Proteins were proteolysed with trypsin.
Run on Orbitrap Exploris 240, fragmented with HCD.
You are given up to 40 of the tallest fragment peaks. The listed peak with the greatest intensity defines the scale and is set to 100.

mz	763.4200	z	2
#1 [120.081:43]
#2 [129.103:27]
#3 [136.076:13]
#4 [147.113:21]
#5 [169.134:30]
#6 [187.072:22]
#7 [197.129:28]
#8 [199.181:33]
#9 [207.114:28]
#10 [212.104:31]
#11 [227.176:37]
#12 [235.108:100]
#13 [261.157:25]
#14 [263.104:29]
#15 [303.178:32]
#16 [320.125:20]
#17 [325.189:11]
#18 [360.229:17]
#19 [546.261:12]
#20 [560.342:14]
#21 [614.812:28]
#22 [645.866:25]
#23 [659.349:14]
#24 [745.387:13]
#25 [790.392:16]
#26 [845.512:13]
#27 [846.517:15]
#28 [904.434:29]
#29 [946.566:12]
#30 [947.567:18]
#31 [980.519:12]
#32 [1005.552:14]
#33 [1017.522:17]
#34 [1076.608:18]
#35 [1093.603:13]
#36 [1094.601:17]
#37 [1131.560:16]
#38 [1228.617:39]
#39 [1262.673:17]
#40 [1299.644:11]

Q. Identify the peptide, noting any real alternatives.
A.
- LLAPNLNMLQDQR - 99%

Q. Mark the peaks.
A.
199.18 a2
227.18 b2
303.18 y2
325.19 internal PNL
546.26 y4
614.81 y10(2+)
659.35 y5
790.39 y6
904.43 y7
1017.52 y8
1131.56 y9
1228.62 y10
1299.64 y11
Probably co-isolated: DFGEETTALSIVNK (2+, m/z 762.38): y1 147.11, y2 261.16, b2 263.10, b3 320.13, y5 560.34, y8 845.51, y9 946.57